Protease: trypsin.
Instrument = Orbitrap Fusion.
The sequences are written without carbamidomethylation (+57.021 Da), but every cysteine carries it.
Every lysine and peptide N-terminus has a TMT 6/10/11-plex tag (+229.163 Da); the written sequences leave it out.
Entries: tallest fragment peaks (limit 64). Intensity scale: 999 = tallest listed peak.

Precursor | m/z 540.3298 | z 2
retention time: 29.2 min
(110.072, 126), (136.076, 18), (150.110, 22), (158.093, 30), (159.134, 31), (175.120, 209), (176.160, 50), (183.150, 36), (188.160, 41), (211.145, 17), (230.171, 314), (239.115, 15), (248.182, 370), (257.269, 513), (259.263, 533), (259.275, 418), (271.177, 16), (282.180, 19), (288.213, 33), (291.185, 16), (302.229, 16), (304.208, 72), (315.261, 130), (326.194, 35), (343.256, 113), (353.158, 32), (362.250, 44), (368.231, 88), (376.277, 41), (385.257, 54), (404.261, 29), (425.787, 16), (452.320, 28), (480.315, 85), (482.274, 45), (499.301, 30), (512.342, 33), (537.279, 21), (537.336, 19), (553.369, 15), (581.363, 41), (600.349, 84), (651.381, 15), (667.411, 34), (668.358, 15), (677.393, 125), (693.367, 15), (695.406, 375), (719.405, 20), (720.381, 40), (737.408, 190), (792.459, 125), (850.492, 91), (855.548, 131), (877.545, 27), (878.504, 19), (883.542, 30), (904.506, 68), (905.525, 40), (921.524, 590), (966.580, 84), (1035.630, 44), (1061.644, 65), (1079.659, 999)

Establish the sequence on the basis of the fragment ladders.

A neutral mass of 1078.645 Da follows from the precursor at m/z 540.3298 with charge 2+.

y fragments, read from the C-terminus, starting with one water and one proton (19.018):
y1 175.120: +156.102 = R
y3 385.257: +210.137 = a gap (could be L/I + P, in either order)
y4 499.301: +114.044 = N
y5 600.349: +101.048 = T
y6 737.408: +137.059 = H
From: last y ion; to: whole peptide (MH+); difference: 342.24 = L/I with the terminal +229.16

We read the b series from the N-terminus, starting from a proton (1.007):
b1 343.256: +342.249 = L/I with the terminal +229.16
b2 480.315: +137.059 = H
b3 581.363: +101.048 = T
b4 695.406: +114.043 = N
b5 792.459: +97.053 = P
The whole peptide (MH+ - H2O) lies 269.18 above the last b ion, matching a gap (could be L/I + R, in either order)

Across the two ladders, b 792.459 to the complement of y 175.120: 113.08 = L/I

Record: peptide LHTNPLR, matched; mass 1078.645 Da, calculated. These steps cannot tell L from I.

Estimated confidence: firm, 99%
What each peak is: 110.072 imm. H, 158.093 y1-NH3, 175.120 y1, 230.171 whole tag, 271.177 y2-NH3, 315.261 a1, 343.256 b1, 353.158 int HTN, 368.231 y3-NH3, 385.257 y3, 452.320 a2, 480.315 b2, 482.274 y4-NH3, 499.301 y4, 553.369 a3, 581.363 b3, 600.349 y5, 667.411 a4, 677.393 b4-H2O, 695.406 b4, 719.405 y6-H2O, 720.381 y6-NH3, 737.408 y6, 792.459 b5, 1079.659 precursor